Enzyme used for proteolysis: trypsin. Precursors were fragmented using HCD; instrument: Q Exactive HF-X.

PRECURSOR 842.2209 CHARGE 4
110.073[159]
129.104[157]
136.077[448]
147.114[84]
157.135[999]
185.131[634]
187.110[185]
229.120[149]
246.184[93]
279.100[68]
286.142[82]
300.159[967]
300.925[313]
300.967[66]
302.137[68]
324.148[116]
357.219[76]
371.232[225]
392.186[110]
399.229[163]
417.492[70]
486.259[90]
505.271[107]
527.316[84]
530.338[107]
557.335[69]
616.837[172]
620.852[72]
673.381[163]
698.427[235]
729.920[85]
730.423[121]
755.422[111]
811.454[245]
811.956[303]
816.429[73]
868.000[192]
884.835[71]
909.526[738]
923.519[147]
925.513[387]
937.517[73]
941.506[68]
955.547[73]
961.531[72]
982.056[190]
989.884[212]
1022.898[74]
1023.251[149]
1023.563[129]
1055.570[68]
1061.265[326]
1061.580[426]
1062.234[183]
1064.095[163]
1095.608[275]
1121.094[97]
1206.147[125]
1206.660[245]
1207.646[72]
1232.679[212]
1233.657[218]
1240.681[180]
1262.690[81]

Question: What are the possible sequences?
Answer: ALDVSLDKLGLDYLDLYLIHWPNPAGVQVK, 99%

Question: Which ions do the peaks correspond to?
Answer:
| m/z | ion |
|---|---|
| 147.114 | y1 |
| 246.184 | y2 |
| 530.338 | y5 |
| 698.427 | y7 |
| 909.526 | y9 |
| 1095.608 | y10 |
| 1232.679 | y11 |
| 616.837 | y11++ |
| 673.381 | y12++ |
| 729.920 | y13++ |
| 811.454 | y14++ |
| 868.000 | y15++ |
| 925.513 | y16++ |
| 982.056 | y17++ |
| 1121.094 | y19++ |
| 1206.147 | y21++ |
| 1262.690 | y22++ |
| 884.835 | y23+++ |
| 989.884 | y26+++ |
| 1022.898 | y27+++ |
| 185.131 | b2 |
| 300.159 | b3 |
| 399.229 | b4 |
| 486.259 | b5 |
| 955.547 | b9 |
| 1240.681 | b12 |
| 620.852 | b12++ |
| 816.429 | b15++ |
| 129.104 | y1-H2O |
| 357.219 | y3-NH3 |
| 157.135 | a2 |
| 371.232 | a4 |
| 187.110 | VS internal |
| 229.120 | LD internal |
| 279.100 | DY internal |
| 286.142 | GLD internal |
| 302.137 | DVS internal |
| 324.148 | HW internal |
| 392.186 | LDY internal |
| 505.271 | LDYL internal |
| 110.073 | imm H |
| 136.077 | imm Y |
| 730.423 | y13++ M+1 |
| 811.956 | y14++ M+1 |